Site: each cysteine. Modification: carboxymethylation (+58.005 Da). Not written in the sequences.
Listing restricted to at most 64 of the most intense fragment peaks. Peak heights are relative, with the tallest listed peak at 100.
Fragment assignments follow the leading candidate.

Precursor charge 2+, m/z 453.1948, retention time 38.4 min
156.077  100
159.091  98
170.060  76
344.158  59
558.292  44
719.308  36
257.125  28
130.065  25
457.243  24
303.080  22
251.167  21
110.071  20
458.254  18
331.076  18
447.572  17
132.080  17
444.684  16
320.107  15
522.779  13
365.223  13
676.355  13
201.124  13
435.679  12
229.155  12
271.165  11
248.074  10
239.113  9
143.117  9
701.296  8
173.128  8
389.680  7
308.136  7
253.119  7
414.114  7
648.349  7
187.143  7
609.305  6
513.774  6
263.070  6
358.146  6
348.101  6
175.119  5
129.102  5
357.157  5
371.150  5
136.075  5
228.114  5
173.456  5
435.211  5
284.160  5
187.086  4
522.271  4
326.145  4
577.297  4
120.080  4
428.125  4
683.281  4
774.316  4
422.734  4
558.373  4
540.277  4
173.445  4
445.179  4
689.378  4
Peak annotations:
- 156.08: y1
- 257.13: y2
- 344.16: y3
- 457.24: y4
- 558.29: y5
- 719.31: y6
- 348.10: b2
- 239.11: y2-H2O
- 326.15: y3-H2O
- 540.28: y5-H2O
- 701.30: y6-H2O
- 320.11: a2
- 444.68: precursor-NH3++
- 173.13: int(IS-CO)
- 201.12: int(IS)
- 263.07: int(CT)
- 110.07: H immonium
- 159.09: W immonium
Top hit: WCTISTH
Match confidence: very high
PTMs: only the fixed ones
Chemical formula: C39H56N10O13S
Calculated monoisotopic mass: 904.3749 Da
Error: +0.2 ppm
Backbone bonds with an ion: 6 of 6
Protein's organism: Bos taurus
Termini: one end was not made by the enzyme
Order not fixed by the main ion series: none

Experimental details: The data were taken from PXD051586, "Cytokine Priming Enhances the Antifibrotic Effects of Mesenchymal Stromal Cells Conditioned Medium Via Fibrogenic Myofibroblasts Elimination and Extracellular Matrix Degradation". Material from Homo sapiens was analysed. Conditions of this sample: strain: adipose-derived mesenchymal stromal cells; material: conditioned medium; treatment: none (resting); extract: proteins retained on 3 kDa filter. Cleavage enzyme: trypsin. Which instrument? Orbitrap Fusion.